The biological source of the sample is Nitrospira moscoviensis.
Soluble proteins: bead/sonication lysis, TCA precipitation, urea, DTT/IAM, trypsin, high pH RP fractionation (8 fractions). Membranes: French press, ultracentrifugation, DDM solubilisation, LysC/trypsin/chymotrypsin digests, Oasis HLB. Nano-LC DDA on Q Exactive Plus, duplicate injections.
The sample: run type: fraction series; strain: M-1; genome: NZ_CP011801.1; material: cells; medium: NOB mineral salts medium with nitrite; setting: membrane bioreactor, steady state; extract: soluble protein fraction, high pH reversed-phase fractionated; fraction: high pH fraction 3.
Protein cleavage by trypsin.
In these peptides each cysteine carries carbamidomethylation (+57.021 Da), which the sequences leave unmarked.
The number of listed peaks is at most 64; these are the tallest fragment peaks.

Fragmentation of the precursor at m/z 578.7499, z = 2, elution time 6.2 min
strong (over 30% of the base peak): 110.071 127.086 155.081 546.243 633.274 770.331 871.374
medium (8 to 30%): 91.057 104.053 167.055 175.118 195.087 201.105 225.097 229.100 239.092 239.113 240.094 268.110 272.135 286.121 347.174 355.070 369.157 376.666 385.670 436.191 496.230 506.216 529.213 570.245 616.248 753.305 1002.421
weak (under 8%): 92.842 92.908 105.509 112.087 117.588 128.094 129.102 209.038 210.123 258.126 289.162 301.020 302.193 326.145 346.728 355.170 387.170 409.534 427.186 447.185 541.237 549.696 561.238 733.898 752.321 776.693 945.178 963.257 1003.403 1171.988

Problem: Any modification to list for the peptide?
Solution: None to report.

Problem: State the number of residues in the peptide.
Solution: A total of 10 residues.

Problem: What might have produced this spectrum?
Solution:
- GPMTHSPCNR, probability 0.99

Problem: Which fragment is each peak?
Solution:
- imm(M), 104.053
- imm(H), 110.071
- imm(R-NH3), 112.087
- a2, 127.086
- b2, 155.081
- y1, 175.118
- PM-CO internal, 201.105
- HS internal, 225.097
- PM internal, 229.100
- TH internal, 239.113
- a3, 258.126
- b3-H2O, 268.110
- y2-NH3, 272.135
- b3, 286.121
- y2, 289.162
- THS internal, 326.145
- b4-H2O, 369.157
- y6-H2O++, 376.666
- y6++, 385.670
- b4, 387.170
- y7-H2O++, 427.186
- y7++, 436.191
- b5-H2O, 506.216
- y4-NH3, 529.213
- y9-H2O++, 541.237
- y4, 546.243
- y5-NH3, 616.248
- y5, 633.274
- y6-H2O, 752.321
- y6-NH3, 753.305
- y6, 770.331
- y7, 871.374
- y8, 1002.421